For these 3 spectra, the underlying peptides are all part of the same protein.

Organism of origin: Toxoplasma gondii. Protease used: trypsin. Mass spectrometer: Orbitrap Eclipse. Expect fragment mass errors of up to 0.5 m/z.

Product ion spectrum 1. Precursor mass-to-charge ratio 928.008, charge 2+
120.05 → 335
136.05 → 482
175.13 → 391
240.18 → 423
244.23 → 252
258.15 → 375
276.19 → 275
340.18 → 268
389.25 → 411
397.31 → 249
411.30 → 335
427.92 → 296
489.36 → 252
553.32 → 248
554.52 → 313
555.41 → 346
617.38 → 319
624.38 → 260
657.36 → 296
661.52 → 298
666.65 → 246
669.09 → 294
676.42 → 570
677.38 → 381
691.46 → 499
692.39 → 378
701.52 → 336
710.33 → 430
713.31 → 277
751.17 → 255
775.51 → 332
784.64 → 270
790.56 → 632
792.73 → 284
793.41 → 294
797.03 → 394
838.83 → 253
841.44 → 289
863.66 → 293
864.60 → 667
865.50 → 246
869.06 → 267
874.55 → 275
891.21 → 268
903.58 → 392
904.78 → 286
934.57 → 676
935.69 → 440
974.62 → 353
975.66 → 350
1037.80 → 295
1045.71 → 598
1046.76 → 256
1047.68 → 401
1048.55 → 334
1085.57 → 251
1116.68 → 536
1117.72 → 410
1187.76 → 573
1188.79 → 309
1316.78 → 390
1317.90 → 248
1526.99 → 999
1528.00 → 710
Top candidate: ASVAPLEAAAALSTAWAVR
Assignment confidence: 99%
Also possible: none found
Matched peaks: 1526.99: y15, 1528.00: y15 M+1, 934.57: b11-H2O, 790.56: y7, 1045.71: y10, 1187.76: y12, 1116.68: y11, 935.69: b11-H2O M+1, 240.18: b3-H2O, 1117.72: y11 M+1, 1047.68: b12-H2O, 903.58: y8, 175.13: y1, 1316.78: y13, 258.15: b3, 974.62: y9, 1048.55: b12-H2O M+1, 1188.79: y12 M+1, 863.66: b10-H2O, 1046.76: y10 M+1, 1317.90: y13 M+1

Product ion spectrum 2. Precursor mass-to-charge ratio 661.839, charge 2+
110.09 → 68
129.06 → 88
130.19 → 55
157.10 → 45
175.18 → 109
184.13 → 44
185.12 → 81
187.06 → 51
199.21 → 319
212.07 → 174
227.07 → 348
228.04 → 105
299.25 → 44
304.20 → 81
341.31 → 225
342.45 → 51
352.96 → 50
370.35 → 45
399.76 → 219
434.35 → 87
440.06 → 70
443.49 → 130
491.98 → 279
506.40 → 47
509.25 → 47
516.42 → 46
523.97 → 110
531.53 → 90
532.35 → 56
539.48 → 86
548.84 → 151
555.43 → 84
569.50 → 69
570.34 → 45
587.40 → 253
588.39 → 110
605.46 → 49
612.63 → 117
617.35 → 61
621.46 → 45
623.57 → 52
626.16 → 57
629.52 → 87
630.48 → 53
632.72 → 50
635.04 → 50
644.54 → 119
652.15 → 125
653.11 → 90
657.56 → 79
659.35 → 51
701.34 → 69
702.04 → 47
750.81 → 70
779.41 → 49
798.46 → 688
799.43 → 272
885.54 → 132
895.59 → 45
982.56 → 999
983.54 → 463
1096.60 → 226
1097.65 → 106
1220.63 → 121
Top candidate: LLNPSPNPGEER
Assignment confidence: 99%
Also possible: none found
Matched peaks: 982.56: y9, 798.46: y7, 983.54: y9 M+1, 227.07: b2, 199.21: a2, 491.98: y9^2, 799.43: y7 M+1, 587.40: y5, 1096.60: y10, 341.31: b3, 399.76: y7^2, 548.84: y10^2, 885.54: y8, 443.49: y8^2, 588.39: y5 M+1, 175.18: y1, 1097.65: y10 M+1, 434.35: y8-H2O^2, 304.20: y2, 701.34: y6, 157.10: y1-H2O

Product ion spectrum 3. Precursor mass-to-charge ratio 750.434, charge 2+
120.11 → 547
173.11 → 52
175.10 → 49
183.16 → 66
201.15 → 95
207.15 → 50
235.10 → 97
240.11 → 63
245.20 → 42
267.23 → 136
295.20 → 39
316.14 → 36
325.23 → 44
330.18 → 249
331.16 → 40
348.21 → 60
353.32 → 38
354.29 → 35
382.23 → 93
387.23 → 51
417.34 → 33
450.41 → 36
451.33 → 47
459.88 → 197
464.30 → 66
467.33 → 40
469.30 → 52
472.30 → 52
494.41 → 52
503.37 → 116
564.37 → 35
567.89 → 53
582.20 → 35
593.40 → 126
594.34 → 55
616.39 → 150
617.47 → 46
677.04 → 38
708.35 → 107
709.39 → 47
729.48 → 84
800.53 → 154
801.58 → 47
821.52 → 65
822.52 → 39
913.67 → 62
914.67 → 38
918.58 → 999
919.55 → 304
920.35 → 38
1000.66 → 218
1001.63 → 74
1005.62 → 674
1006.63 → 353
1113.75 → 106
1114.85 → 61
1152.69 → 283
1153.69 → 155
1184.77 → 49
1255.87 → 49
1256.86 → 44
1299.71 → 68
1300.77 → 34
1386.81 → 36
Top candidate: FPAALSLALPSLSGR
Assignment confidence: 99%
Also possible: none found
Matched peaks: 1000.66: y10, 800.53: y8, 616.39: y6, 1113.75: y11, 729.48: y7, 1001.63: y10 M+1, 913.67: y9, 1114.85: y11 M+1, 472.30: a5, 387.23: b4, 1255.87: y13, 1184.77: y12, 175.10: y1, 801.58: y8 M+1, 617.47: y6 M+1, 1256.86: y13 M+1, 245.20: b2, 914.67: y9 M+1, 677.04: y14^2, 316.14: b3

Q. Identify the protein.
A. Uncharacterized protein (TGME49_269290, S8GIN8).